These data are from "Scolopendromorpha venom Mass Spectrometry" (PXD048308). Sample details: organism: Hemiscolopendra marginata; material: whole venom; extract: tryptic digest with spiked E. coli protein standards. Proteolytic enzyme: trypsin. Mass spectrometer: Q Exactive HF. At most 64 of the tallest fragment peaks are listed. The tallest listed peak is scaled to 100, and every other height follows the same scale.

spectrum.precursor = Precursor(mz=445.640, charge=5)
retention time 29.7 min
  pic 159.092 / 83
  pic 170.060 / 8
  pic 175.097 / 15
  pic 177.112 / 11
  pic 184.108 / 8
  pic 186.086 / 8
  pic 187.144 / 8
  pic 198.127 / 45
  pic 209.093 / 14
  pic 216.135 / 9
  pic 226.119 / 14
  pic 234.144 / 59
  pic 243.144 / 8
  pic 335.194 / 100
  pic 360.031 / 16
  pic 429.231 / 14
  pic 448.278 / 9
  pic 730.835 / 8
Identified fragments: 234.144 y_2 +SK, 335.194 y_3 +T, 448.278 y_4 +L, 243.144 b_2 +NK, 429.231 b_8 2+, 216.135 y_2-H2O, 159.092 y_3-H2O 2+, 226.119 b_2-NH3
Best hit: NKQTSNAIKEKFSNWLTSK (fairly high)
Modifications: none
Theoretical neutral mass: 2223.1648 Da
Matched intensity: 68%
Backbone bonds with an ion: 5 of 18
Protein match: Venom protein (A0A646QF75)
Position in protein: 138-156